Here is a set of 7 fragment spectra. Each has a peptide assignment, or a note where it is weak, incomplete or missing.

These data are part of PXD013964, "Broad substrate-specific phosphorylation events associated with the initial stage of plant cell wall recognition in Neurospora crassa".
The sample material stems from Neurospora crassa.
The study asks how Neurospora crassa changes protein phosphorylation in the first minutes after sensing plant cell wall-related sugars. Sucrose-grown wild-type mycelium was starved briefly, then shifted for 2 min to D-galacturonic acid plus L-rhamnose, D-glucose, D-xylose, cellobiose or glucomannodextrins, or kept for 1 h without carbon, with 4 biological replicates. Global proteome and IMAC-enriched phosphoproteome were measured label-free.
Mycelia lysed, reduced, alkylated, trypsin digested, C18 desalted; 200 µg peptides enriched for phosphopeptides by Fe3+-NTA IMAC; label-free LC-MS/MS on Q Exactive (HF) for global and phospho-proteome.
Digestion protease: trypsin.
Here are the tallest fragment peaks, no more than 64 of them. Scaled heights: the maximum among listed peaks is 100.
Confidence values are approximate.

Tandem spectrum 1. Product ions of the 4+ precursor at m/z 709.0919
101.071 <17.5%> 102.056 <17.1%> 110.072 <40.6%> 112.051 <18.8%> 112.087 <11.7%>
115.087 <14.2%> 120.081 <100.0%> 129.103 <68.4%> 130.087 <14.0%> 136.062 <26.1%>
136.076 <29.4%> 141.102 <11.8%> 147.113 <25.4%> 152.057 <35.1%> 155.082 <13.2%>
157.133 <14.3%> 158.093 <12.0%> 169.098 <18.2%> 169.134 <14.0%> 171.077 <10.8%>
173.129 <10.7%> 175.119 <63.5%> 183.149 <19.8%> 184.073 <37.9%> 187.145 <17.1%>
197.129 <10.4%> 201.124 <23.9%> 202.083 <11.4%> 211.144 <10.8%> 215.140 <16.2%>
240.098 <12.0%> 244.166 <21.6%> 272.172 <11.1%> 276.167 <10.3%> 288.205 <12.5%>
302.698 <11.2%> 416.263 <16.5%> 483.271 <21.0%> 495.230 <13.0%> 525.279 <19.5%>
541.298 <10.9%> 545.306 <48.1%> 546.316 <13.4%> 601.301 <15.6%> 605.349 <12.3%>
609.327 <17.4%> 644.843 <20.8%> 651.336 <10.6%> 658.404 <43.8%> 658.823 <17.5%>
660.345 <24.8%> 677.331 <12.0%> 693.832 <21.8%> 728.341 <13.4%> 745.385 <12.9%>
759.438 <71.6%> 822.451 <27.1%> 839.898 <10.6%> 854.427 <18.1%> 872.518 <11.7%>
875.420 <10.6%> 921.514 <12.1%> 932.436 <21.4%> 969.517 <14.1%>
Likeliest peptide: RVGTS[Phospho]PRPESPAASNSGDDLTIEQLR - 0.50; else RVGTSPRPES[Phospho]PAASNSGDDLTIEQLR - 0.30; else RVGT[Phospho]SPRPESPAASNSGDDLTIEQLR - 0.15
Taxon: Neurospora crassa
Ion assignments for the leading candidate: 101.07 = Imm-Q; 102.06 = Imm-E; 112.09 = Imm-R-NH3; 120.08 = b2-NH3++; 158.09 = y1-NH3+; 175.12 = y1+; 288.21 = y2+; 416.26 = y3+; 483.27 = b5-H3PO4+; 525.28 = b10-H3PO4++; 545.31 = y4+; 609.33 = b12-H3PO4++; 644.84 = b13-H3PO4++; 693.83 = b13++; 728.34 = b14-H2O++; 745.39 = b15-H3PO4++; 759.44 = y6+; 872.52 = y7+; 932.44 = b19-H3PO4++

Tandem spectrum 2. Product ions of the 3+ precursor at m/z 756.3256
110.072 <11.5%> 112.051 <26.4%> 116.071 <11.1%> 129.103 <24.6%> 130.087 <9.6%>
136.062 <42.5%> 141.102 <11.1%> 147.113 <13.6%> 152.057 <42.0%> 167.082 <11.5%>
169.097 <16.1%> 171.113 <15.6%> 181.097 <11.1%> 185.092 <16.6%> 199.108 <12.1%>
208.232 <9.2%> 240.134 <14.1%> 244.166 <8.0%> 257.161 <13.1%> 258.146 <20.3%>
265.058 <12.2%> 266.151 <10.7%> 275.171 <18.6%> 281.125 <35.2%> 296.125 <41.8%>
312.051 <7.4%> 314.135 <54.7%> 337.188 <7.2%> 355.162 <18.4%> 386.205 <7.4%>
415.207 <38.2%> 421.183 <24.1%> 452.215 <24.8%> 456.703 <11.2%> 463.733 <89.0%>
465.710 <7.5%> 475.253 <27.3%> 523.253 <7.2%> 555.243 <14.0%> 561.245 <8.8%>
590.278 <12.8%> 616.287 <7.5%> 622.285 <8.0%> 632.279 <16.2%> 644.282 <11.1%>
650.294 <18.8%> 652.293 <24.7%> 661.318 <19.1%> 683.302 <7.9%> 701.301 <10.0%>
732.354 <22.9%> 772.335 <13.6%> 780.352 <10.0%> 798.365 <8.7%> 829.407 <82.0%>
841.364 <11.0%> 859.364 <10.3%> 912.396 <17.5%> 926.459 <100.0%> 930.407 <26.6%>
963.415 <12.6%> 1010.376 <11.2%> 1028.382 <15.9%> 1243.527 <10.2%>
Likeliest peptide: S[Phospho]PNPEHGASAPTDPPAADAEQK - 0.99
Modifications: phosphorylation on S1
Mass error: +0.5 ppm
Taxon: Neurospora crassa
Ion assignments: 110.07 = Imm-H; 129.10 = y1-H2O+; 130.09 = y1-NH3+; 141.10 = int(AP-CO); 147.11 = y1+; 167.08 = b2-H3PO4+; 169.10 = int(AP); 171.11 = int(PT-CO); 181.10 = int(PT-H2O); 199.11 = int(PT); 240.13 = int(PAA); 257.16 = y2-H2O+; 258.15 = y2-NH3+; 265.06 = b2+; 266.15 = int(PPA); 275.17 = y2+; 281.13 = b3-H3PO4+; 296.13 = int(PTD-H2O); 314.14 = int(PTD); 337.19 = int(PPAA); 355.16 = int(PAAD); 386.21 = y3-H2O+; 415.21 = y8++; 421.18 = int(PEHG); 452.22 = int(PPAAD); 463.73 = y9++; 465.71 = b10-H3PO4++; 475.25 = y4+; 523.25 = int(PPAADA); 555.24 = int(PAADAE); 590.28 = y5+; 632.28 = int(PNPEHG); 644.28 = b6-H3PO4+; 661.32 = y6+; 701.30 = b7-H3PO4+; 732.35 = y7+; 772.34 = b8-H3PO4+; 829.41 = y8+; 859.36 = b9-H3PO4+; 926.46 = y9+; 930.41 = b10-H3PO4+; 1010.38 = b10-H2O+; 1028.38 = b10+; 1243.53 = b13-H3PO4+

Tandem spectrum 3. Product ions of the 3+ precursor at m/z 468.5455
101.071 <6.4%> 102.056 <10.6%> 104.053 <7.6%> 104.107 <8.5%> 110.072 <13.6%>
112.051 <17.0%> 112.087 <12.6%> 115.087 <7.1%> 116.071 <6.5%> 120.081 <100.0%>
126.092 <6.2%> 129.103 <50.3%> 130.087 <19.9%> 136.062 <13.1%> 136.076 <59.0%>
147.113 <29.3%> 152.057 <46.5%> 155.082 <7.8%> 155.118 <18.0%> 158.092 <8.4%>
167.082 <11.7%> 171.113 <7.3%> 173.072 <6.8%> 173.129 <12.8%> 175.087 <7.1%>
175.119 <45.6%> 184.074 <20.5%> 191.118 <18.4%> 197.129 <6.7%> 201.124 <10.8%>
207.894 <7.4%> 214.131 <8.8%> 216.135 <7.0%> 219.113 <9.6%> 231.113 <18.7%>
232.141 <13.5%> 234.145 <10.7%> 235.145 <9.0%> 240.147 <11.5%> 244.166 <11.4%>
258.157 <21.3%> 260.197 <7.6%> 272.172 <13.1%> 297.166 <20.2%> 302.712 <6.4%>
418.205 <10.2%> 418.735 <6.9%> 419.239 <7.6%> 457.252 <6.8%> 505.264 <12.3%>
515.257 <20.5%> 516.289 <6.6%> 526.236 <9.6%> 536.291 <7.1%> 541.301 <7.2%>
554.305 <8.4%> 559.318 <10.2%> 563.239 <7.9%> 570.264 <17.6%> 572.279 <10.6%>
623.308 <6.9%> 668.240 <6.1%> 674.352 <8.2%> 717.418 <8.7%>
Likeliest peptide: RTS[Phospho]QDLEM[Oxidation]LSK - 0.85; else RT[Phospho]SQDLEM[Oxidation]LSK - 0.05
Modifications: phosphorylation on S3 and oxidation on M8
Mass error: -1.2 ppm
Taxon: Neurospora crassa
Ion assignments for the leading candidate: 101.07 = Imm-Q; 102.06 = Imm-E; 104.05 = Imm-M; 112.09 = Imm-R-NH3; 129.10 = y1-H2O+; 130.09 = y1-NH3+; 147.11 = y1+; 216.14 = y2-H2O+; 234.15 = y2+; 240.15 = b2-H2O+; 258.16 = b2+; 570.26 = b5-H3PO4+; 623.31 = y5+; 668.24 = b5+

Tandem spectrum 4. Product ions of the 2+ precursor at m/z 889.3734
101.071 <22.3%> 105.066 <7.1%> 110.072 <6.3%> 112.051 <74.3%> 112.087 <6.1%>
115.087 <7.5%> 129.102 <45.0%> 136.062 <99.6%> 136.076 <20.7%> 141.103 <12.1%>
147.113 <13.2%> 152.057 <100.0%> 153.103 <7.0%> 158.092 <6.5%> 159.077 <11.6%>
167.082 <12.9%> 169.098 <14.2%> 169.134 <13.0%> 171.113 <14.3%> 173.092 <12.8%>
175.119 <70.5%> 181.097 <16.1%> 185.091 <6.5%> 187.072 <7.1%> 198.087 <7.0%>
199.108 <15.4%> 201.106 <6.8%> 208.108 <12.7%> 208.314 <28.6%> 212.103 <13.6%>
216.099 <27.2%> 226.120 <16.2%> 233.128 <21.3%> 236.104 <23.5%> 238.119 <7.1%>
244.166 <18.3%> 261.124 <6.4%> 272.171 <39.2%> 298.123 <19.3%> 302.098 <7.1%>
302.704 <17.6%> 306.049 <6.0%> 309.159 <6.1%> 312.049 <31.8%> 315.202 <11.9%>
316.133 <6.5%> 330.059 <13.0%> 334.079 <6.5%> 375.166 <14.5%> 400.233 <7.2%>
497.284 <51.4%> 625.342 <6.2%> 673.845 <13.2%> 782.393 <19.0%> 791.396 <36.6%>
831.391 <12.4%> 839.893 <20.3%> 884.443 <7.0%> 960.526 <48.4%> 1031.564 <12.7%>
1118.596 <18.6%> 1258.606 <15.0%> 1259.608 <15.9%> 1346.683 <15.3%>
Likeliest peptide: S[Phospho]PS[Phospho]PMSAPQYTRPAK - 0.90
Modifications: phosphorylation on S1 and phosphorylation on S3
Mass error: +0.8 ppm
Taxon: Neurospora crassa
Ion assignments: 101.07 = Imm-Q; 112.09 = Imm-R-NH3; 129.10 = y1-H2O+; 136.08 = Imm-Y; 147.11 = y1+; 167.08 = b2-H3PO4+; 315.20 = y3+; 334.08 = b3-H3PO4+; 673.85 = y12++; 960.53 = y8+; 1031.56 = y9+; 1118.60 = y10+; 1346.68 = y12+

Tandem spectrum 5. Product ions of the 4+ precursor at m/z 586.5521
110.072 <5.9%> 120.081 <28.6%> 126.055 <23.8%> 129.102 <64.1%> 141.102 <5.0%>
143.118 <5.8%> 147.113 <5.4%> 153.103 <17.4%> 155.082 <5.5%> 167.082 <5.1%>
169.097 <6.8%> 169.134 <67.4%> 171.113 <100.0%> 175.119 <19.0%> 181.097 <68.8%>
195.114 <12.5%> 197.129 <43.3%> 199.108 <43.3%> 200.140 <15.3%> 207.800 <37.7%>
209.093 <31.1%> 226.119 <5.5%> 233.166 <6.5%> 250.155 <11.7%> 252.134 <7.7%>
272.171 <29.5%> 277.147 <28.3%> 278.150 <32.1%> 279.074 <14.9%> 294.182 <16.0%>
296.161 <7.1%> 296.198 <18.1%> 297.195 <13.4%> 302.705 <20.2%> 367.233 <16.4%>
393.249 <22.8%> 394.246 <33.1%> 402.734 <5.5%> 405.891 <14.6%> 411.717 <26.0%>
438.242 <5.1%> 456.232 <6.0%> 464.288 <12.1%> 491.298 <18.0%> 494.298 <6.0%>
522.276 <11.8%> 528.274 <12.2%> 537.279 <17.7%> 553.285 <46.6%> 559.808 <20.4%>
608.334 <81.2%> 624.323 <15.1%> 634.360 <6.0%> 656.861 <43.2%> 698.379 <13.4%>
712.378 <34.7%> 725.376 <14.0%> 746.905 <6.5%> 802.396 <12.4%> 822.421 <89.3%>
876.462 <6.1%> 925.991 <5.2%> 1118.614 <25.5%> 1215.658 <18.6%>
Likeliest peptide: TPPVVASTPT[Phospho]PPPAKPTAPSHGR - 0.95
Modifications: phosphorylation on T10
Mass error: +0.4 ppm
Taxon: Neurospora crassa
Ion assignments: 110.07 = Imm-H; 141.10 = int(PA-CO); 169.10 = int(PA); 169.13 = int(PV-CO); 171.11 = a2+; 175.12 = y1+; 181.10 = b2-H2O+; 195.11 = int(PP); 197.13 = int(PV); 199.11 = b2+; 200.14 = int(AK); 277.15 = y5++; 278.15 = b3-H2O+; 279.07 = int(PT[Phospho]); 294.18 = int(PPV); 296.16 = b3+; 296.20 = int(PVV); 297.20 = int(PAK); 367.23 = int(PVVA); 393.25 = int(PPVV); 394.25 = int(PPAK); 405.89 = y12+++; 411.72 = y8++; 438.24 = y13+++; 456.23 = y4+; 464.29 = int(PPVVA); 491.30 = int(PPPAK); 494.30 = b5+; 553.29 = y5+; 559.81 = y11++; 608.33 = y12++; 624.32 = y6+; 634.36 = b7-H2O+; 656.86 = y13++; 698.38 = y14-H3PO4++; 725.38 = y7+; 746.91 = y15-H3PO4++; 822.42 = y8+; 876.46 = y18-H3PO4++; 925.99 = y19-H3PO4++; 1118.61 = y11+; 1215.66 = y12+

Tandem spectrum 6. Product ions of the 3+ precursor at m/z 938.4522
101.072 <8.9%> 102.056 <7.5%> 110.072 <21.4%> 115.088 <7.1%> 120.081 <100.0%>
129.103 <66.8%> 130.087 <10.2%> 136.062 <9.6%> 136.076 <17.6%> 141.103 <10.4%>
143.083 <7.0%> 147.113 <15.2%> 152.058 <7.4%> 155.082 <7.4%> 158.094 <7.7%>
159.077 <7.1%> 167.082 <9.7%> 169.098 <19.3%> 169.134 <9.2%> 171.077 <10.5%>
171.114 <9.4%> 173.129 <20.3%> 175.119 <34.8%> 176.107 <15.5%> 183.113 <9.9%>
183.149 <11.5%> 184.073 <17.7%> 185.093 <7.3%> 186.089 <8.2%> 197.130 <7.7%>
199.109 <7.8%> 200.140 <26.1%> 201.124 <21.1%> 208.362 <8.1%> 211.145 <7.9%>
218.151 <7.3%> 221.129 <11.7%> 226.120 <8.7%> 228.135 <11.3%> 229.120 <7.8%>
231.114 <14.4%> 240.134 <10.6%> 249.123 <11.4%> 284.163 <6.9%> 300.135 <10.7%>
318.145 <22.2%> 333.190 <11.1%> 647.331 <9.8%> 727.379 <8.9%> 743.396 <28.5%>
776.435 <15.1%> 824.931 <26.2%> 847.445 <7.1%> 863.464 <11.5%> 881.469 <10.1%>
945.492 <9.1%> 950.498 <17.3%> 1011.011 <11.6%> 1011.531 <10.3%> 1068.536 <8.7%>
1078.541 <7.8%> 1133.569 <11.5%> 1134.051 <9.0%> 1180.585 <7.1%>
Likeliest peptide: NLKPGRSSETLS[Phospho]AEANQSSPYELVR - 0.35; else NLKPGRS[Phospho]SETLSAEANQSSPYELVR - 0.20; else NLKPGRSS[Phospho]ETLSAEANQSSPYELVR - 0.15; else NLKPGRSSET[Phospho]LSAEANQSSPYELVR - 0.15
Taxon: Neurospora crassa
Ion assignments for the leading candidate: 101.07 = Imm-Q; 102.06 = Imm-E; 136.08 = Imm-Y; 158.09 = y1-NH3+; 175.12 = y1+; 200.14 = a2+; 228.14 = b2+; 776.44 = y6+; 863.46 = y7+; 950.50 = y8+; 1180.59 = y22-H3PO4++

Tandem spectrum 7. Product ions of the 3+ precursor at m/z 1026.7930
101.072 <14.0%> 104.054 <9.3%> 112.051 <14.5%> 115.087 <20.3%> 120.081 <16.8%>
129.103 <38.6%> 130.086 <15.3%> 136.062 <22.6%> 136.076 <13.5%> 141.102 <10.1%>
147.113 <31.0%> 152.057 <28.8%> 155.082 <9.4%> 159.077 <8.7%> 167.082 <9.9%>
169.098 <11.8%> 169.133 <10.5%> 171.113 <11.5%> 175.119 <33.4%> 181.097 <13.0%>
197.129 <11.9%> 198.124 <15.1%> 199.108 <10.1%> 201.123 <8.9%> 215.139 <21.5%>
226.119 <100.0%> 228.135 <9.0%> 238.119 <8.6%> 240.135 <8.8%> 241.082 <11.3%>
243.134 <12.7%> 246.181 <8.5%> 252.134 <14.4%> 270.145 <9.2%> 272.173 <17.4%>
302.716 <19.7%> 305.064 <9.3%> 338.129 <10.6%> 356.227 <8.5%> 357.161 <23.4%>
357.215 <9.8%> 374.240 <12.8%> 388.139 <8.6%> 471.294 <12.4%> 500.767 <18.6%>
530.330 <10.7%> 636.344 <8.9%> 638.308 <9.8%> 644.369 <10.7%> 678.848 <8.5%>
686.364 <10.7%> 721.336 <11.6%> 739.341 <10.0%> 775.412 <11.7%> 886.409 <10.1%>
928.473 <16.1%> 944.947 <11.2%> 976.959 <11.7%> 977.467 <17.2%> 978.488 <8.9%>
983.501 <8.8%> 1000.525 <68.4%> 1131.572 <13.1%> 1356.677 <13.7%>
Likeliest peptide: LEDDGPTSAPTPATMGT[Phospho]PQMPQMNGVQVK - 0.40; else LEDDGPTSAPT[Phospho]PATMGTPQMPQMNGVQVK - 0.25; else LEDDGPTS[Phospho]APTPATMGTPQMPQMNGVQVK - 0.10; else LEDDGPTSAPTPAT[Phospho]MGTPQMPQMNGVQVK - 0.10
Taxon: Neurospora crassa
Ion assignments for the leading candidate: 101.07 = Imm-Q; 104.05 = Imm-M; 129.10 = y1-H2O+; 130.09 = y1-NH3+; 147.11 = y1+; 215.14 = a2+; 243.13 = b2+; 246.18 = y2+; 252.13 = int(APT-H2O); 270.15 = int(APT); 356.23 = y3-H2O+; 357.16 = int(PQM); 357.22 = y3-NH3+; 374.24 = y3+; 500.77 = y9++; 530.33 = y5+; 644.37 = y6+; 678.85 = y12++; 775.41 = y7+; 983.50 = y9-NH3+; 1000.53 = y9+; 1131.57 = y10+; 1356.68 = y12+